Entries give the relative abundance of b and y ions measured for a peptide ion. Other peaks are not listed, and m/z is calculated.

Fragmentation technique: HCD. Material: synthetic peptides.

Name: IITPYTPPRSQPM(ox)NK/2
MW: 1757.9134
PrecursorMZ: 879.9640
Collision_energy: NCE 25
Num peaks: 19
147.113 4 y1
227.175 14 b2
261.156 5 y2
328.223 11 b3
505.244 10 y4
535.774 3 y9++
586.298 3 y10++
588.339 3 b5
689.387 8 b6
716.356 100 y12++
766.880 69 y13++
823.422 4 y14++
973.488 3 y8
1070.541 35 y9
1171.589 8 y10
1254.684 8 b11
1431.705 19 y12
1498.772 3 b13
1532.753 6 y13

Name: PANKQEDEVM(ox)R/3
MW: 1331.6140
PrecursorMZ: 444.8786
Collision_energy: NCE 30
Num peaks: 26
169.097 37 b2
175.119 27 y1
206.121 1 b4++
211.115 4 y3++
270.150 12 b5++
283.140 24 b3
322.154 29 y2
334.672 21 b6++
392.185 38 b7++
411.235 26 b4
421.223 41 y3
456.707 12 b8++
506.241 4 b9++
525.748 42 y8++
539.294 15 b5
550.265 47 y4
582.769 56 y9++
618.288 100 y10++
665.292 50 y5
668.336 8 b6
783.363 5 b7
794.335 44 y6
912.406 5 b8
922.393 35 y7
1011.474 1 b9
1050.488 4 y8

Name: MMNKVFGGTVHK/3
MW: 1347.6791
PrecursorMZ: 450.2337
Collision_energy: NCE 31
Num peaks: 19
147.113 16 y1
263.088 11 b2
284.172 48 y2
299.669 4 y6++
373.203 6 y7++
377.131 5 b3
383.240 9 y3
484.288 4 y4
486.785 13 y9++
505.226 7 b4
541.309 16 y5
543.806 17 y10++
598.331 69 y6
604.295 18 b5
609.327 26 y11++
745.399 100 y7
844.468 60 y8
972.562 8 y9
1086.605 3 y10

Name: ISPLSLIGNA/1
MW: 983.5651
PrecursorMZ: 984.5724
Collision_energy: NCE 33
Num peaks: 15
201.123 24 b2
204.098 7 y2
261.119 11 y3
298.176 98 b3
374.203 12 y4
411.260 100 b4
487.287 5 y5
498.292 52 b5
574.320 5 y6
611.376 66 b6
724.460 10 b7
781.482 3 b8
784.456 15 y8
871.488 1 y9
895.525 2 b9

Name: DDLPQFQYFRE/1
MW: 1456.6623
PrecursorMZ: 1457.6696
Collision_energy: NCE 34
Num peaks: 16
231.061 1 b2
304.162 2 y2
344.145 3 b3
441.198 2 b4
451.230 3 y3
569.257 4 b5
614.293 5 y4
716.325 5 b6
742.352 4 y5
844.384 3 b7
889.420 3 y6
1007.447 3 b8
1114.532 11 y8
1227.616 100 y9
1310.616 3 b10
1342.643 25 y10

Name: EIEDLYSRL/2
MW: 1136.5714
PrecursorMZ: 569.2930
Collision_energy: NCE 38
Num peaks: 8
132.102 9 y1
243.134 25 b2
288.203 7 y2
375.235 43 y3
538.298 100 y4
651.382 69 y5
766.409 61 y6
895.452 77 y7

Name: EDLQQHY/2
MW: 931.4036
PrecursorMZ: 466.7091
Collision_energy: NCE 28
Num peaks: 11
182.081 100 y1
245.077 50 b2
288.132 25 y4++
319.140 88 y2
344.674 56 y5++
358.161 12 b3
447.199 85 y3
575.257 94 y4
688.341 81 y5
751.337 17 b6
803.368 33 y6

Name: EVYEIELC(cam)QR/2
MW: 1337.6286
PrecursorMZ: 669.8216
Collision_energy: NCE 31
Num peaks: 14
175.119 11 y1
229.118 33 b2
303.178 9 y2
392.182 11 b3
409.713 2 y6++
463.208 33 y3
521.224 12 b4
576.292 51 y4
634.308 2 b5
705.335 100 y5
763.351 2 b6
818.419 90 y6
947.461 50 y7
1110.525 48 y8